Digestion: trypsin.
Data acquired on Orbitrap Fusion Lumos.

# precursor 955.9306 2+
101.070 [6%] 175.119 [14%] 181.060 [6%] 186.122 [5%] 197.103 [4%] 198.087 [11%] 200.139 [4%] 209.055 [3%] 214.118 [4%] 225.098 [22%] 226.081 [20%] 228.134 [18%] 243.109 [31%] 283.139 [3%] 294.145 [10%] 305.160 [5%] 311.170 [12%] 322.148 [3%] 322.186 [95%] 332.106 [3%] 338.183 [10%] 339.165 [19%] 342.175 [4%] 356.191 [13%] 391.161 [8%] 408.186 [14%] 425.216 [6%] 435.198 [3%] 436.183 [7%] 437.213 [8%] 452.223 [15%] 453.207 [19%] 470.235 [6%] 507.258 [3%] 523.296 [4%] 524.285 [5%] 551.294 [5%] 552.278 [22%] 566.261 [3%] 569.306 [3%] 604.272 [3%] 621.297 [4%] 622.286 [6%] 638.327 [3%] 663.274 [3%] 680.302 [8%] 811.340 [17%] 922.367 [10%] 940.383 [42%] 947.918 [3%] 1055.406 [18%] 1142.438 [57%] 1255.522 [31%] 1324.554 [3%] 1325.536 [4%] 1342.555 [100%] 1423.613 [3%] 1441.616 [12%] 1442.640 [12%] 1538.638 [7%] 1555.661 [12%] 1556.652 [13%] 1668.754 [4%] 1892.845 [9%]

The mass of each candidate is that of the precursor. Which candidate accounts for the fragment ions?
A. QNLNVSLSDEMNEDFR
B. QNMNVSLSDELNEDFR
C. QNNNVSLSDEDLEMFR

A; QNLNVSLSDEMNEDFR. b and y ions with a match: 18 for A, 7 for B and 4 for C.

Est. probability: 99%
Assignments:
m/z 175.119: y1
m/z 322.186: y2
m/z 437.213: y3
m/z 566.261: y4
m/z 680.302: y5
m/z 811.340: y6
m/z 940.383: y7
m/z 1055.406: y8
m/z 1142.438: y9
m/z 1255.522: y10
m/z 1342.555: y11
m/z 1441.616: y12
m/z 1555.661: y13
m/z 1668.754: y14
m/z 243.109: b2
m/z 356.191: b3
m/z 470.235: b4
m/z 569.306: b5
m/z 305.160: y2-NH3
m/z 663.274: y5-NH3
m/z 922.367: y7-H2O
m/z 1324.554: y11-H2O
m/z 1325.536: y11-NH3
m/z 1423.613: y12-H2O
m/z 1538.638: y13-NH3
m/z 225.098: b2-H2O
m/z 226.081: b2-NH3
m/z 338.183: b3-H2O
m/z 339.165: b3-NH3
m/z 452.223: b4-H2O
m/z 453.207: b4-NH3
m/z 551.294: b5-H2O
m/z 552.278: b5-NH3
m/z 638.327: b6-H2O
m/z 101.070: a1
m/z 186.122: int(NV-CO)
m/z 200.139: int(NL-CO)
m/z 214.118: int(NV)
m/z 228.134: int(NL)
m/z 332.106: int(SDE)
m/z 342.175: int(NLN)
m/z 1556.652: y13 13C